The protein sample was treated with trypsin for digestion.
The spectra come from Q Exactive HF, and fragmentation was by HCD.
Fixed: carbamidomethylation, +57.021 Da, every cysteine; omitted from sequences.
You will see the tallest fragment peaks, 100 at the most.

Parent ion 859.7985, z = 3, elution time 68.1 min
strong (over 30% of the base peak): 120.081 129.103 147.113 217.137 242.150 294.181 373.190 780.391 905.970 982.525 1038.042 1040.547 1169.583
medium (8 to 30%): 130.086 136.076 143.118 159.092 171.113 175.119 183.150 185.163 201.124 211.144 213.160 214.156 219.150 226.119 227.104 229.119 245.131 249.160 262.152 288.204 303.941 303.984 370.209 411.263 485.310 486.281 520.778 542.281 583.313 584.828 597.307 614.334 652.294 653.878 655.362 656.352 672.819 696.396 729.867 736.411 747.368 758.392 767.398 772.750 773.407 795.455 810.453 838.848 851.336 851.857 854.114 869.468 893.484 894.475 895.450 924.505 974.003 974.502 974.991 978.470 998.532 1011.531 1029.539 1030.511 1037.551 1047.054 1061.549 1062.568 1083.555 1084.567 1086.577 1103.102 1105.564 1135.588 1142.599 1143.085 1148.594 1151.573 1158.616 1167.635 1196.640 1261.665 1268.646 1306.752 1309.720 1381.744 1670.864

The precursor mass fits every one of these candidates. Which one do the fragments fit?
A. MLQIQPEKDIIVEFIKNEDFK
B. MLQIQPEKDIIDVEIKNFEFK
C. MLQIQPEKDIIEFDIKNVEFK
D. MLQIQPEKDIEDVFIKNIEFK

A fits best.

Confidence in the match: very strong
Interpreted peaks:
120.081	imm F
129.103	y1-H2O
130.086	y1-NH3
147.113	y1
185.163	internal IV-CO
201.124	internal DI-CO
213.160	internal IV
214.156	internal LQ-CO
217.137	a2
226.119	internal QP
227.104	internal PE
229.119	internal DI
242.150	internal LQ
245.131	b2
294.181	y2
370.209	internal QIQ
373.190	b3
486.281	b4
520.778	y8^2+
542.281	b9^2+
583.313	internal PEKDI
597.307	b5-NH3
614.334	b5
652.294	y5
655.362	b11^2+
696.396	b12-NH3^2+
780.391	y6
854.114	precursor-NH3^3+
869.468	y14^2+
893.484	y7
974.003	y16-NH3^2+
974.502	y16-NH3^2+ M+1
982.525	y16^2+
1037.551	y17-H2O^2+
1038.042	y17-NH3^2+
1040.547	y8
1083.555	b9
1084.567	b9 M+1
1103.102	y18^2+
1142.599	b19^2+
1151.573	y9-H2O
1158.616	y19-NH3^2+
1169.583	y9
1196.640	b10
1268.646	y10
1309.720	b11
1381.744	y11